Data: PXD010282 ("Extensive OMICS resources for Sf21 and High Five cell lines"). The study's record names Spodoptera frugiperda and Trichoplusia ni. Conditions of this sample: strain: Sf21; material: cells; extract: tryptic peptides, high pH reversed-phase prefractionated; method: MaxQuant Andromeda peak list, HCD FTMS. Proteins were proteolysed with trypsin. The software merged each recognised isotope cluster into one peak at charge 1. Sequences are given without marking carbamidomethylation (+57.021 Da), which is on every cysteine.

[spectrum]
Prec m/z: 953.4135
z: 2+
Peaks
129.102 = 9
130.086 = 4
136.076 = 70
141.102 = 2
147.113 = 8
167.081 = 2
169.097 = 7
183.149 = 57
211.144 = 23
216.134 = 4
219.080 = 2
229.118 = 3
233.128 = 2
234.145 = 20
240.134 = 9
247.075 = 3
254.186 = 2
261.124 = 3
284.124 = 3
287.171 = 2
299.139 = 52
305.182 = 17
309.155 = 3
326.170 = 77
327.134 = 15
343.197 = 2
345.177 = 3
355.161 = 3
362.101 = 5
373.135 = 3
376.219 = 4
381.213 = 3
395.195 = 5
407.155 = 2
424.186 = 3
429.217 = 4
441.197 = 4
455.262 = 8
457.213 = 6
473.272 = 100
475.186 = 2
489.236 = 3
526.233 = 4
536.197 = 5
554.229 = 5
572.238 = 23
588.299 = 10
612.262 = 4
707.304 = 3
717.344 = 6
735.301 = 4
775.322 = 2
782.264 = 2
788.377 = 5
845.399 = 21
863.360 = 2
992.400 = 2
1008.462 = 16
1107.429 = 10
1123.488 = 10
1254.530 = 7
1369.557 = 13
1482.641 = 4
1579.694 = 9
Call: YYPLDMDYGAEDPAASK
Confidence: confident, 99%
Could also be: n/a
Formula: C85H120N18O30S
Mass error: -0.7 ppm
Explained intensity: 91%
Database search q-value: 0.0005
Precursor neutral mass: 1904.812 Da
Fragment annotation: y1-H2O 129.102, y1-NH3 130.086, Y immonium 136.076, int PA-CO 141.102, y1 147.113, int PA 169.097, int PL-CO 183.149, int PL 211.144, y2-H2O 216.134, int DM-CO 219.080, int LD 229.118, int YP-CO 233.128, y2 234.145, int PAA 240.134, int DM 247.075, int YP 261.124, int DPA 284.124, y3-H2O 287.171, a2 299.139, y3 305.182, int PLD 326.170, b2 327.134, int DPAA 355.161, int DMD 362.101, int GAED 373.135, y4 376.219, int DYGA 407.155, b3 424.186, y5-H2O 455.262, int PLDM 457.213, y5 473.272, int LDMD 475.186, int YPLD 489.236, int PLDMD 572.238, y6 588.299, y7 717.344, int PLDMDY 735.301, y8 788.377, y9 845.399, y10 1008.462, y11 1123.488, y12 1254.530, y13 1369.557, y14 1482.641, y15 1579.694